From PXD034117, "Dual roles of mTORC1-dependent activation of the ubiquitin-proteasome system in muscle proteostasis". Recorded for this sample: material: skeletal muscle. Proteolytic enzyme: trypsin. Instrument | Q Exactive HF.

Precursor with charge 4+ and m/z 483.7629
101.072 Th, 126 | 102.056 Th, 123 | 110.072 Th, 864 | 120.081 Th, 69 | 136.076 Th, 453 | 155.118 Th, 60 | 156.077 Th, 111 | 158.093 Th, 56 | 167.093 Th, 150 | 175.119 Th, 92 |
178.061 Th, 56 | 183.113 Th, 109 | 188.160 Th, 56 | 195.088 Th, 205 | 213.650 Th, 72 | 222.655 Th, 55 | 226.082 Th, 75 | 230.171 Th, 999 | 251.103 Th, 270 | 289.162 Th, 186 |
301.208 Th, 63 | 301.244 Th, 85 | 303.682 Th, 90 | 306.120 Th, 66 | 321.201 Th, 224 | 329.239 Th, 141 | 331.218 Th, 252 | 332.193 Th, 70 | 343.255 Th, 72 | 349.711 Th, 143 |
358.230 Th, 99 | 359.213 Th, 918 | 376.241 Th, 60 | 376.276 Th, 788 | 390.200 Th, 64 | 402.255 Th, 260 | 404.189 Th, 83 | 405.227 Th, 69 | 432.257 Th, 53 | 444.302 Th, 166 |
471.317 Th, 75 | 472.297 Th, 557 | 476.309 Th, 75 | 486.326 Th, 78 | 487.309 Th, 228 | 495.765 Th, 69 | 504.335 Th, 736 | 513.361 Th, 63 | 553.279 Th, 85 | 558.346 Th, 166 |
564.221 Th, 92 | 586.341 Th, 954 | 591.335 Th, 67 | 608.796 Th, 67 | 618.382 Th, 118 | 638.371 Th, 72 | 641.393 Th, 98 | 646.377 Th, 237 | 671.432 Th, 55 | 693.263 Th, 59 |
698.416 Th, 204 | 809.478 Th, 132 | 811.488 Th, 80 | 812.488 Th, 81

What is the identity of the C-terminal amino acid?
Lysine (K)

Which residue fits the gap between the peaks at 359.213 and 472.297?
It works out to 113.084, which fits leucine or isoleucine (L/I) (residue mass 113.084).

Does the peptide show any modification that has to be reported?
Yes. To be listed: a TMT 6/10/11-plex tag on the N-terminus and a TMT 6/10/11-plex tag on K12.

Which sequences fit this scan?
(+229.16)-EINLQDYEGHQK(+229.16)
Estimated confidence: near certain

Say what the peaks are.
101.072 is imm Q; 102.056 is imm E; 110.072 is imm H; 136.076 is imm Y; 167.093 is internal-GH-CO; 195.088 is internal-GH; 230.171 is tag ion; 321.201 is y3++; 331.218 is a1; 349.711 is y4++; 359.213 is b1; 376.276 is y1; 405.227 is y5-H2O++; 444.302 is a2; 472.297 is b2; 486.326 is y2-H2O; 487.309 is y2-NH3; 495.765 is y6++; 504.335 is y2; 553.279 is y7++; 558.346 is a3; 586.341 is b3; 608.796 is y8-NH3++; 641.393 is y3; 698.416 is y4; 809.478 is b5-H2O

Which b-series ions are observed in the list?
b1, b2 and b3.

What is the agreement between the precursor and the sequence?
The theoretical value, m/z 483.7611, yields a relative error of +3.6 ppm.